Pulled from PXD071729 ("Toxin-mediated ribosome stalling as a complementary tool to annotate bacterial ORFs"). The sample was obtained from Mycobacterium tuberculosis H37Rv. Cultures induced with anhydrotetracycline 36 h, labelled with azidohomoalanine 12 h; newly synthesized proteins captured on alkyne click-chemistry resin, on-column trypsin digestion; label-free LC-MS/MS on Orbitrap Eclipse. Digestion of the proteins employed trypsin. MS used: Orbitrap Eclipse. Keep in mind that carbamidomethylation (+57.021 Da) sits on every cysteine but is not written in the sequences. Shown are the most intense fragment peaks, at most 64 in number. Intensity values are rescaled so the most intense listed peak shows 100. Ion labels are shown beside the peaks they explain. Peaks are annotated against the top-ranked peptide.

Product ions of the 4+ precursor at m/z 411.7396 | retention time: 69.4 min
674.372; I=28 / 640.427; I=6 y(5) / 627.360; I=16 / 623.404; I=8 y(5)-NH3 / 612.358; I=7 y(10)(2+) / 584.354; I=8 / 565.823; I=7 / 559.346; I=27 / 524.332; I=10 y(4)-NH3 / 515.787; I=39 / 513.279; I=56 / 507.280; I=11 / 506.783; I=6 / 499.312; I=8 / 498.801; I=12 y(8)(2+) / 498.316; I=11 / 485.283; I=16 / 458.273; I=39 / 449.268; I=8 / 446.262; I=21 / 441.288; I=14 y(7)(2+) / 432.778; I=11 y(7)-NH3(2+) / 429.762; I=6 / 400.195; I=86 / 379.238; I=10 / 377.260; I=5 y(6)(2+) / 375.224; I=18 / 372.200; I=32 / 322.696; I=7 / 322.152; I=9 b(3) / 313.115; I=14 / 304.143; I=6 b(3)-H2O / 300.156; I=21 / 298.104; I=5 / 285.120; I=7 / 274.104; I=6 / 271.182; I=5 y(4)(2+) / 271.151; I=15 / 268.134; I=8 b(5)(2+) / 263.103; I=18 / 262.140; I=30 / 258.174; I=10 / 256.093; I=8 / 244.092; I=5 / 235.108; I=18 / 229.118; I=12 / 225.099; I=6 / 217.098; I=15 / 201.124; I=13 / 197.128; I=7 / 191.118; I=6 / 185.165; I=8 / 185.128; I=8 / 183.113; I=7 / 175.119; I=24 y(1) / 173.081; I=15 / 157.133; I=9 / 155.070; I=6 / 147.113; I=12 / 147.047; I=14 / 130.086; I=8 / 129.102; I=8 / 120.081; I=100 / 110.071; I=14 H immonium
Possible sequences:
#1 PSHVNLDQIVIRPR	high
Modifications: none
Formula: C72H122N24O20
Theoretical neutral mass: 1642.9267 Da
Precursor error: +1.6 ppm
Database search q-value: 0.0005